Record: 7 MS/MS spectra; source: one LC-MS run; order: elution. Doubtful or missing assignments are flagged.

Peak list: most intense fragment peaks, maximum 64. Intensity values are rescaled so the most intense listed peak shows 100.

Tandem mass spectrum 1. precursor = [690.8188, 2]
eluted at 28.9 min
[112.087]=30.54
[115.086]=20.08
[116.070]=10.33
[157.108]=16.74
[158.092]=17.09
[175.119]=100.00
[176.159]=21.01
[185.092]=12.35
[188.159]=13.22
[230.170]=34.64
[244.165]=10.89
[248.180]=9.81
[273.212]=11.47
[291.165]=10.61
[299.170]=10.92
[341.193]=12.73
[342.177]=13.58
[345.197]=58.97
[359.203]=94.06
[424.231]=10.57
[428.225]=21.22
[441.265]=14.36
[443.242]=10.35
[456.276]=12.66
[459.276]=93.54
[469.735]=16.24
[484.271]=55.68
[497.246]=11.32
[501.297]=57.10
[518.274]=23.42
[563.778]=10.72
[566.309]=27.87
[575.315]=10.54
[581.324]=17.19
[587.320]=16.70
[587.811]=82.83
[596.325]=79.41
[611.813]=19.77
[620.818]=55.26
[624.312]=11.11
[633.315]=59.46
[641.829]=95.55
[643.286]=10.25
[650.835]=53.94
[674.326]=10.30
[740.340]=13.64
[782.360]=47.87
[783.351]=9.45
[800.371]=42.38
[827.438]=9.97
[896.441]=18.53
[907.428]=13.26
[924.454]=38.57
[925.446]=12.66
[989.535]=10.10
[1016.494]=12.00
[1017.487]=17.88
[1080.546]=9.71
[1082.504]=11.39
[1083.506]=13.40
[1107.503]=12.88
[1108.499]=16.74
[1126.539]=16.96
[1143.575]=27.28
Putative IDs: {"(tmt)-DRPPC(cam)S(ph)PSR": "99%"}
Intensity explained: 42%
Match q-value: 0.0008
Protein: Polypyrimidine tract-binding protein 3 (PTBP3, O95758)
Ions assigned: 112.09 -> imm(R-NH3), 157.11 -> y1-H2O, 158.09 -> y1-NH3, 175.12 -> y1, 230.17 -> whole tag, 341.19 -> y3-H2O, 342.18 -> y3-NH3, 345.20 -> b1, 359.20 -> y3, 428.23 -> b5++, 469.74 -> y8-H3PO4++, 484.27 -> b2-NH3, 501.30 -> b2, 581.32 -> b3-NH3, 641.83 -> precursor-H3PO4++, 782.36 -> y7-H3PO4, 924.45 -> b6-H3PO4

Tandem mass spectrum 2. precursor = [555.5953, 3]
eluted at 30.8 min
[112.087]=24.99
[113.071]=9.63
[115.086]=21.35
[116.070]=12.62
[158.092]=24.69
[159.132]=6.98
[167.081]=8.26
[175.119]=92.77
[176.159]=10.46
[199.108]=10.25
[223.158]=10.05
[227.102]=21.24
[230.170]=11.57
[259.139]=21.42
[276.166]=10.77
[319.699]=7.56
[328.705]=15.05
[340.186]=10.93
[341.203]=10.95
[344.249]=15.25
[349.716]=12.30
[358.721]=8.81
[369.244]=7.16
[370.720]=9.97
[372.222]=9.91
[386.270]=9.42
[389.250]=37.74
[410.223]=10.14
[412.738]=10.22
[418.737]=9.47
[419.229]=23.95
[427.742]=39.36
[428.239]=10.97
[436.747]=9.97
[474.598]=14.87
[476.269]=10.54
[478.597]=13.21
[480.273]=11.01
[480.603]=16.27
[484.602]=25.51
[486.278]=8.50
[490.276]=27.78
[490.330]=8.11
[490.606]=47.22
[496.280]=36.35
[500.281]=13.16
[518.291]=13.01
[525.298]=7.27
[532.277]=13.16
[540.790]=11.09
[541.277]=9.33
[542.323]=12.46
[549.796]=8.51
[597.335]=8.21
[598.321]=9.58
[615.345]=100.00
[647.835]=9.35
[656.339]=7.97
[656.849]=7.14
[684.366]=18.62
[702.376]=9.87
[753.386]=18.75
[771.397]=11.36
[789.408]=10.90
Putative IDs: {"(tmt)-RSS(ph)RSS(ph)PELTR": "30%", "(tmt)-RS(ph)SRSS(ph)PELTR": "20%", "(tmt)-RSS(ph)RS(ph)SPELTR": "20%", "(tmt)-RS(ph)SRS(ph)SPELTR": "15%"}
Too few site-determining ions to place the modification firmly.
Protein: Serine/arginine repetitive matrix protein 2 (SRRM2, Q9UQ35)
Ions assigned, taking the likeliest candidate: 112.09 -> imm(R-NH3), 158.09 -> y1-NH3, 175.12 -> y1, 230.17 -> whole tag, 259.14 -> y2-NH3, 276.17 -> y2, 340.19 -> internal PEL, 349.72 -> b4-H3PO4++, 372.22 -> y3-NH3, 386.27 -> b1, 389.25 -> y3, 500.28 -> y4-H2O, 518.29 -> y4, 542.32 -> b3-H3PO4, 597.34 -> y5-H2O, 598.32 -> y5-NH3, 615.35 -> y5, 684.37 -> y6-H3PO4, 771.40 -> y7-H3PO4

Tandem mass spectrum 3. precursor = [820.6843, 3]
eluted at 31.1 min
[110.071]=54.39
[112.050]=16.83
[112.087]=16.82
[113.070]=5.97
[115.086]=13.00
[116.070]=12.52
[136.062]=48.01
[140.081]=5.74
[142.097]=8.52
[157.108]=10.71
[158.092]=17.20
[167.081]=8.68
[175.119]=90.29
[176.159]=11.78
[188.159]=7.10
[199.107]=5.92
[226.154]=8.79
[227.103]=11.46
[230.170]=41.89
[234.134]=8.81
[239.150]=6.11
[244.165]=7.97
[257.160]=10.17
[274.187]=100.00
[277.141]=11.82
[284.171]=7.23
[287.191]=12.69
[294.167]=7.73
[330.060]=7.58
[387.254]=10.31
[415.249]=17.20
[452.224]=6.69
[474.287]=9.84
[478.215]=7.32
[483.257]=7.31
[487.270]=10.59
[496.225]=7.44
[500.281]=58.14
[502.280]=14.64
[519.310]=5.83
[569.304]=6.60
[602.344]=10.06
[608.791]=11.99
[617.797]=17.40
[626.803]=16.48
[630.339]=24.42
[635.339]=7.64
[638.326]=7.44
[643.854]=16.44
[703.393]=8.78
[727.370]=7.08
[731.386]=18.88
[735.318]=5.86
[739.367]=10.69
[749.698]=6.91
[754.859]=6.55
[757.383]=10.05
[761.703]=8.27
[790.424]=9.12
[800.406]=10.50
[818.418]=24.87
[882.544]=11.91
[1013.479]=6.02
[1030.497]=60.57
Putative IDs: {"(tmt)-GQSQTSPDHRS(ph)DTSS(ph)PEVR": "80%", "(tmt)-GQSQTSPDHRSDTS(ph)S(ph)PEVR": "5%"}
Too few site-determining ions to place the modification firmly.
Protein: Serine/arginine repetitive matrix protein 2 (SRRM2, Q9UQ35)
Ions assigned, taking the likeliest candidate: 110.07 -> imm(H), 112.09 -> imm(R-NH3), 157.11 -> y1-H2O, 158.09 -> y1-NH3, 175.12 -> y1, 199.11 -> internal PE-CO, 227.10 -> internal PE, 230.17 -> whole tag, 257.16 -> y2-NH3, 274.19 -> y2, 287.19 -> b1, 294.17 -> internal HR, 387.25 -> a2, 415.25 -> b2, 474.29 -> a3, 483.26 -> y4-NH3, 500.28 -> y4, 502.28 -> b3, 569.30 -> y5-H3PO4, 602.34 -> a4, 630.34 -> b4, 703.39 -> a5, 731.39 -> b5, 757.38 -> y7-H3PO4, 790.42 -> a6, 800.41 -> b6-H2O, 818.42 -> b6, 1013.48 -> b8-NH3, 1030.50 -> b8

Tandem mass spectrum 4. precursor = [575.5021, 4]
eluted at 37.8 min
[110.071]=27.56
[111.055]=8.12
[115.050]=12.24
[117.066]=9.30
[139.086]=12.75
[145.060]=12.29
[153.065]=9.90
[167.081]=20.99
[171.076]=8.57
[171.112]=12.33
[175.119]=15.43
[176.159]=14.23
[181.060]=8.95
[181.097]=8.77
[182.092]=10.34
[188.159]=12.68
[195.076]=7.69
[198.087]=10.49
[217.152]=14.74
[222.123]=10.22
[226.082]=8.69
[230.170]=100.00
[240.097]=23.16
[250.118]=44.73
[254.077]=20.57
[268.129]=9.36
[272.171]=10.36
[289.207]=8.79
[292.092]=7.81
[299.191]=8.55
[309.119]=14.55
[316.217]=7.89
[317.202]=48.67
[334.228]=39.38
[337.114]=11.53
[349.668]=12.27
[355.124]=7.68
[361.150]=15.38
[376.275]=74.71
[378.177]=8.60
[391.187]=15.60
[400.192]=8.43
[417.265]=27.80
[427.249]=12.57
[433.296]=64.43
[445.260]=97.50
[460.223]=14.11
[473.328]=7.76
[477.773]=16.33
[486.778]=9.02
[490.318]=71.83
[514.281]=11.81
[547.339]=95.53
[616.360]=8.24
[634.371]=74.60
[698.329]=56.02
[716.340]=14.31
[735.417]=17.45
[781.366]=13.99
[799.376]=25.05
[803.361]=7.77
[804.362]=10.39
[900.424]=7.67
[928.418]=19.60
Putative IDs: {"(tmt)-SQS(ph)SDTEQQS(ph)PTSGGGK(tmt)": "30%", "(tmt)-SQSS(ph)DTEQQS(ph)PTSGGGK(tmt)": "30%", "(tmt)-SQS(ph)SDT(ph)EQQSPTSGGGK(tmt)": "15%", "(tmt)-SQSS(ph)DT(ph)EQQSPTSGGGK(tmt)": "15%"}
Too few site-determining ions to place the modification firmly.
Protein: Eukaryotic translation initiation factor 4B (EIF4B, P23588)
Ions assigned, taking the likeliest candidate: 115.05 -> internal GG, 117.07 -> internal SG-CO, 145.06 -> internal SG, 217.15 -> y2++, 230.17 -> whole tag, 289.21 -> a1, 317.20 -> b1, 376.28 -> y1, 417.27 -> a2, 427.25 -> b2-H2O, 433.30 -> y2, 445.26 -> b2, 490.32 -> y3, 514.28 -> b3-H3PO4, 547.34 -> y4, 616.36 -> y5-H2O, 634.37 -> y5, 716.34 -> b5-H3PO4, 735.42 -> y6

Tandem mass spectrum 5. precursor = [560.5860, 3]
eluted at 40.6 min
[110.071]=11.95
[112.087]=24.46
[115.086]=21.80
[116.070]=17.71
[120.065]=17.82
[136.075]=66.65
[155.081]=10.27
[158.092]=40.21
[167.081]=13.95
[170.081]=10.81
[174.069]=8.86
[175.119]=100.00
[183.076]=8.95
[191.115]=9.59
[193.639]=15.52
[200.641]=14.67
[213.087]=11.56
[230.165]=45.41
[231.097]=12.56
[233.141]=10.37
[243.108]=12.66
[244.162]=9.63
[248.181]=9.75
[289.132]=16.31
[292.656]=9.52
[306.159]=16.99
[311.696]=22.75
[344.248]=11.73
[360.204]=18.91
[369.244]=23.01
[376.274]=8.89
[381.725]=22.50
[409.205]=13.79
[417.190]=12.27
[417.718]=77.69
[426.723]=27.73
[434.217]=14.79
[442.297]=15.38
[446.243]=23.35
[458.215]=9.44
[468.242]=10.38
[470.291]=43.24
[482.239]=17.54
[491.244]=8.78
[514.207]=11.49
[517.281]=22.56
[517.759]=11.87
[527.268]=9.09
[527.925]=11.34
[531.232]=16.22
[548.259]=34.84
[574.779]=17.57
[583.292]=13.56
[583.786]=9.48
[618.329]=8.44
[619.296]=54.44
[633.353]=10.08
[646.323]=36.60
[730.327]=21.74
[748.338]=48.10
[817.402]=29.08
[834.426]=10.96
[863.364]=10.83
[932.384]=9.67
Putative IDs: {"(tmt)-RTYS(ph)DEANQMR": "99%"}
Intensity explained: 56%
Protein: Rab11 family-interacting protein 5 (RAB11FIP5, Q9BXF6)
Ions assigned: 112.09 -> imm(R-NH3), 136.08 -> imm(Y), 158.09 -> y1-NH3, 175.12 -> y1, 193.64 -> b1++, 243.11 -> internal NQ, 244.16 -> b2++, 289.13 -> y2-NH3, 306.16 -> y2, 360.20 -> b4-H3PO4++, 417.19 -> y3-NH3, 417.72 -> b5-H3PO4++, 434.22 -> y3, 470.29 -> b2-NH3, 482.24 -> b6-H3PO4++, 517.76 -> b7-H3PO4++, 527.93 -> precursor-H3PO4+++, 531.23 -> b6++, 548.26 -> y4, 574.78 -> b8-H3PO4++, 619.30 -> y5, 633.35 -> b3-NH3, 730.33 -> y6-H2O, 748.34 -> y6, 834.43 -> b5-H3PO4, 863.36 -> y7, 932.38 -> y8-H3PO4

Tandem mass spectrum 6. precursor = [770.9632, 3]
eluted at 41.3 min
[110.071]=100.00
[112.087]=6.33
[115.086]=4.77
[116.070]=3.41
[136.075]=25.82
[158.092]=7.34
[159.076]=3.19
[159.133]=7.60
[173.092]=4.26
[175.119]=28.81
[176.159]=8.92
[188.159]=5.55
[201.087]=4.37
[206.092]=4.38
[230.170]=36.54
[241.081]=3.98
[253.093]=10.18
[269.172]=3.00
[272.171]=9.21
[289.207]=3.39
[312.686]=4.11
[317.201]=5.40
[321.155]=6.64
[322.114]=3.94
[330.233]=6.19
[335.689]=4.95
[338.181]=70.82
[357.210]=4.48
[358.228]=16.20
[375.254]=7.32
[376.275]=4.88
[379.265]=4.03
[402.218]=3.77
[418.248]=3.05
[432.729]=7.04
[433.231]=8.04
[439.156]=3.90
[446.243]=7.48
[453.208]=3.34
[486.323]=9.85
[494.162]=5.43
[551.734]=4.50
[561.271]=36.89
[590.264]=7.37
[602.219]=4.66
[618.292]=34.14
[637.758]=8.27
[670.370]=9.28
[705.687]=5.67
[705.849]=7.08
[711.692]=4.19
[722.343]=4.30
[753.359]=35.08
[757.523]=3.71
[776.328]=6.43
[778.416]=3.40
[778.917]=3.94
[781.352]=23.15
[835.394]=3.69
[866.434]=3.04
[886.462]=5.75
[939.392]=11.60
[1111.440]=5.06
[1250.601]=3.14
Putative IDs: {"(tmt)-SEDGYHS(ph)DGDYGEHDYR": "99%"}
Intensity explained: 70%
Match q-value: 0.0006
Protein: RNA-binding protein 5 (RBM5, P52756)
Ions assigned: 110.07 -> imm(H), 112.09 -> imm(R-NH3), 136.08 -> imm(Y), 158.09 -> y1-NH3, 175.12 -> y1, 230.17 -> whole tag, 253.09 -> internal HD, 289.21 -> a1, 317.20 -> b1, 321.16 -> y2-NH3, 338.18 -> y2, 418.25 -> a2, 439.16 -> internal GEHD, 446.24 -> b2, 453.21 -> y3, 551.73 -> b8-H3PO4++, 561.27 -> b3, 590.26 -> y4, 618.29 -> b4, 637.76 -> b10-H3PO4++, 753.36 -> a5, 776.33 -> y6, 781.35 -> b5, 939.39 -> y7, 1111.44 -> y9

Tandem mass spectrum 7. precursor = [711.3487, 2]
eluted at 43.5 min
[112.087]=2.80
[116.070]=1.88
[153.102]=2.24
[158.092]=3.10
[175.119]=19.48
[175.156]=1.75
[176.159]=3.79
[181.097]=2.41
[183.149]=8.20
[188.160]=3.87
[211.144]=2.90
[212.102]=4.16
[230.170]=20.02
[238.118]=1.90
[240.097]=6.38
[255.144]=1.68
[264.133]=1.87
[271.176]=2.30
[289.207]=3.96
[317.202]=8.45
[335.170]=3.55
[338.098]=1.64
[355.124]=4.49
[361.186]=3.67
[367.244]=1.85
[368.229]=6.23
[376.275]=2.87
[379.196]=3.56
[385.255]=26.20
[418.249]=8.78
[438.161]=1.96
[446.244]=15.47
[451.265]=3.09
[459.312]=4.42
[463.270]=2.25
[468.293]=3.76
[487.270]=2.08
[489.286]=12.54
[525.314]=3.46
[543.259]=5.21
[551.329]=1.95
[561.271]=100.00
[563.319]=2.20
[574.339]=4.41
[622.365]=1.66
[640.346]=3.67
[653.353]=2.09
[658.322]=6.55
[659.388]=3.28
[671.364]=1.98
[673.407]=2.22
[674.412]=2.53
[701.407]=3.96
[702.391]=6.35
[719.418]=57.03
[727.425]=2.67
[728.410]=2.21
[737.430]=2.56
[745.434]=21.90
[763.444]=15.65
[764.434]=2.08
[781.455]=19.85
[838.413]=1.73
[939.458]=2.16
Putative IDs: {"(tmt)-SEDPPTT(ph)PIR": "90%", "(tmt)-SEDPPT(ph)TPIR": "5%"}
Too few site-determining ions to place the modification firmly.
Intensity explained: 54%
Protein: TP53-binding protein 1 (TP53BP1, Q12888)
Ions assigned, taking the likeliest candidate: 112.09 -> imm(R-NH3), 158.09 -> y1-NH3, 175.12 -> y1, 183.15 -> internal PI-CO, 211.14 -> internal PI, 230.17 -> whole tag, 271.18 -> y2-NH3, 289.21 -> a1, 317.20 -> b1, 367.24 -> y3-H2O, 368.23 -> y3-NH3, 385.26 -> y3, 418.25 -> a2, 446.24 -> b2, 468.29 -> y4-H3PO4, 543.26 -> b3-H2O, 561.27 -> b3, 658.32 -> b4, 763.44 -> y7-H3PO4, 838.41 -> b6-H2O, 939.46 -> b7-H3PO4

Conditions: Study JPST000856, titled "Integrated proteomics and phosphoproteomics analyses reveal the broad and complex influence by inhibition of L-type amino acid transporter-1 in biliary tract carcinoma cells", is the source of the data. Sample: Homo sapiens. Sample conditions: strain: KKU-100; material: biliary tract cancer cells; extract: IMAC phosphopeptide enrichment. enzyme=trypsin. Acquisition was done on Q Exactive.